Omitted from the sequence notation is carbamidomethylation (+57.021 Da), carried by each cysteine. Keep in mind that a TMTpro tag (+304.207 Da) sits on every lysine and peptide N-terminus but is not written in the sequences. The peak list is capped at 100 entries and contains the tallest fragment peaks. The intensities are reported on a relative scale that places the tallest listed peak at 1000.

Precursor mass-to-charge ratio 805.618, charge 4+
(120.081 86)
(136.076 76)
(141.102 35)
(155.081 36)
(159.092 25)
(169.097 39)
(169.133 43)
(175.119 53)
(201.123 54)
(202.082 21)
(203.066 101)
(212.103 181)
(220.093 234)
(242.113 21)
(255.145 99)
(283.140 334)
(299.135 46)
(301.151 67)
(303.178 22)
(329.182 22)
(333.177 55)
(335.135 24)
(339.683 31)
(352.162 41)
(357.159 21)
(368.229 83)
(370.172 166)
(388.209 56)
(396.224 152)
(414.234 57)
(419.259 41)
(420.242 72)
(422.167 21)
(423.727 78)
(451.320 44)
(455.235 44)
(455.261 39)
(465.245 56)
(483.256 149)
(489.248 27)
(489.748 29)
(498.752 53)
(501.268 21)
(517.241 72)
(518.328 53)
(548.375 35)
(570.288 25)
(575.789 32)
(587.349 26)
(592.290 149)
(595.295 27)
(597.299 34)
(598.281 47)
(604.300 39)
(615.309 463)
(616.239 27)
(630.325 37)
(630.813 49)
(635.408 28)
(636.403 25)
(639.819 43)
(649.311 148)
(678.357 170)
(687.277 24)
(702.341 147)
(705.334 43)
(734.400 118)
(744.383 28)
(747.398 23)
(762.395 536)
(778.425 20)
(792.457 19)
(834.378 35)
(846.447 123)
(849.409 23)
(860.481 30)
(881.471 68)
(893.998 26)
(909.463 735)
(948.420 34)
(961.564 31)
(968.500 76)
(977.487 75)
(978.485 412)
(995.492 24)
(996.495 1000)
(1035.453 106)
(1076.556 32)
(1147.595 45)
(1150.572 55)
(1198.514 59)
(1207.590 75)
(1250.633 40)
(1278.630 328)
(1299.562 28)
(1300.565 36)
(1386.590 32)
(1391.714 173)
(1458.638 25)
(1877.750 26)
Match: NVCPAMVAPVCGSDASTYSNECELQR, probability 90%
PTMs: only the fixed ones; Molecular formula: C125[13C]7H212N36[15N]2O47S4; Matched intensity: 12%; Backbone bonds with an ion: 16 of 25; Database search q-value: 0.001; Protein match: Agrin (Agrn, A2ASQ1); Position in protein: 95-120; Organism: Mus musculus; Neutral mass: 3218.443 Da
Peaks accounted for: 175.12 -> y1 | 303.18 -> y2 | 705.33 -> y5 | 834.38 -> y6 | 948.42 -> y7 | 1035.45 -> y8 | 1198.51 -> y9 | 1299.56 -> y10 | 1386.59 -> y11 | 419.26 -> b1 | 518.33 -> b2 | 678.36 -> b3 | 846.45 -> b5 | 977.49 -> b6 | 1076.56 -> b7 | 1147.60 -> b8 | 136.08 -> Imm-Y | 1300.57 -> y10 iso1

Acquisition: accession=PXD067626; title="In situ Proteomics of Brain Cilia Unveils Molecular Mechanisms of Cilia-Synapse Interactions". The analysed material came from Mus musculus. Proximity biotinylation with an Arl13b-TurboID knock-in mouse was used to map the proteome of primary cilia in brain and compare it with kidney cilia. Streptavidin-enriched biotinylated proteins from TurboID and control tissues were quantified by multiplexed TMTpro proteomics after high-pH fractionation. The proteins underwent trypsin digestion. Ions fragmented via HCD.